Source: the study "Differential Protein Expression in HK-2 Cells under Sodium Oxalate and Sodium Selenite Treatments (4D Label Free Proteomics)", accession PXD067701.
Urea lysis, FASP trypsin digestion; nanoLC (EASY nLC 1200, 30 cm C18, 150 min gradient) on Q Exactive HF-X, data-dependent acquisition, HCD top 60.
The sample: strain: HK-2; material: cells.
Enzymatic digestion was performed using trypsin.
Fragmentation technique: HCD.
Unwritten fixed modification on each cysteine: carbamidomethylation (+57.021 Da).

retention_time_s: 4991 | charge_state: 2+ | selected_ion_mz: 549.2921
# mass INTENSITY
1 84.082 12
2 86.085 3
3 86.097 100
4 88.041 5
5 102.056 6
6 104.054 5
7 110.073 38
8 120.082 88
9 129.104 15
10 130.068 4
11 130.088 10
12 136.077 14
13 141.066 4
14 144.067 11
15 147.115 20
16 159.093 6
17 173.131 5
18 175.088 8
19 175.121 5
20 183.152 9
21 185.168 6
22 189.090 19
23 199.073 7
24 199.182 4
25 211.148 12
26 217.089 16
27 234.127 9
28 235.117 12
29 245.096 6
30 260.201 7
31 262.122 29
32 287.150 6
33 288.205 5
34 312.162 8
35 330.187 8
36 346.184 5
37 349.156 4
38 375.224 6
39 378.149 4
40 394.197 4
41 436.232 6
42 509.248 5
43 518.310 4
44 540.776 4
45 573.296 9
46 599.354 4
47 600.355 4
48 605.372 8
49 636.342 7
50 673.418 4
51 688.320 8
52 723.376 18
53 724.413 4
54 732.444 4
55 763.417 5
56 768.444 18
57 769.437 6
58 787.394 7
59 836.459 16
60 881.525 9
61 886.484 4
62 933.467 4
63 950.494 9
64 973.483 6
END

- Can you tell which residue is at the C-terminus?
  K (lysine).

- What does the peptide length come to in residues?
  A total of 9 residues.

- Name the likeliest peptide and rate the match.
  #1 FNLSNFLDK 0.99

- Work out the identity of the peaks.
  147.115 is y1+, 375.224 is y3+, 636.342 is y5+, 723.376 is y6+, 836.459 is y7+, 950.494 is y8+, 262.122 is b2+, 129.104 is y1-H2O+, 130.088 is y1-NH3+, 933.467 is y8-NH3+, 245.096 is b2-NH3+, 234.127 is a2+, 540.776 is p-NH3++, 349.156 is int(SNF), 84.082 is imm K-NH3, 86.097 is imm L/I, 88.041 is imm D, 120.082 is imm F

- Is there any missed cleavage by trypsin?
  No site was missed.

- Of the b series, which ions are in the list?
  b2.

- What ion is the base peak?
  Identity of m/z 86.097: imm L/I - the immonium ion of leucine or isoleucine.

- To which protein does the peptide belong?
  Clathrin coat assembly protein AP180 (SNAP91, O60641), residues 104 to 112 (other genes whose proteins hold it: 1).